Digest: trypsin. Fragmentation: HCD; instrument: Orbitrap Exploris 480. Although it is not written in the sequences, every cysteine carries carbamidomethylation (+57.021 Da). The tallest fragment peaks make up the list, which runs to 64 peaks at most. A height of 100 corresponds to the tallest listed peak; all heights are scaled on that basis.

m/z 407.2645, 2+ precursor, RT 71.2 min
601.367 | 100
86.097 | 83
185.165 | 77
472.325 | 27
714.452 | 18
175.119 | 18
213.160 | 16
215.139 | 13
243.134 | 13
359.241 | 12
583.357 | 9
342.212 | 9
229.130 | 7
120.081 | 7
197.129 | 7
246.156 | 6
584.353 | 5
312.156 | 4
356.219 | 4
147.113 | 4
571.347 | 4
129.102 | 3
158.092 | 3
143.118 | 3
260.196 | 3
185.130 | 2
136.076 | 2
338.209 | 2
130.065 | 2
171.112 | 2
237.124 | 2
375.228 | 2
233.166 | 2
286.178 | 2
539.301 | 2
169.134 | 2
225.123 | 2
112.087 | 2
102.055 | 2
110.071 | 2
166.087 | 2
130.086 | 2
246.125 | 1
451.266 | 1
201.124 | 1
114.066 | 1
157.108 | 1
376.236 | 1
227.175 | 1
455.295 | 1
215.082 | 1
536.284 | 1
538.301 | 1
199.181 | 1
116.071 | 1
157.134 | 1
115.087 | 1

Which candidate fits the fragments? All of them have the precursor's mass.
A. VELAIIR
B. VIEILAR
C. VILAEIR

B, that is, VIEILAR. Matched fragment ions of the b and y series: 3 for A, 7 for B and 4 for C.

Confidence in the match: confident, 98%
Annotated peaks: 601.367 [y5] | 86.097 [imm(L/I)] | 185.165 [a2] | 472.325 [y4] | 714.452 [y6] | 175.119 [y1] | 213.160 [b2] | 215.139 [internal IE-CO] | 243.134 [internal IE] | 359.241 [y3] | 583.357 [y5-H2O] | 342.212 [y3-NH3] | 229.130 [y2-NH3] | 246.156 [y2] | 356.219 [internal IEI] | 158.092 [y1-NH3] | 185.130 [internal LA] | 338.209 [internal IEI-H2O] | 225.123 [internal IE-H2O] | 112.087 [imm(R-NH3)] | 102.055 [imm(E)] | 157.108 [y1-H2O] | 227.175 [internal IL] | 199.181 [internal IL-CO] | 157.134 [internal LA-CO]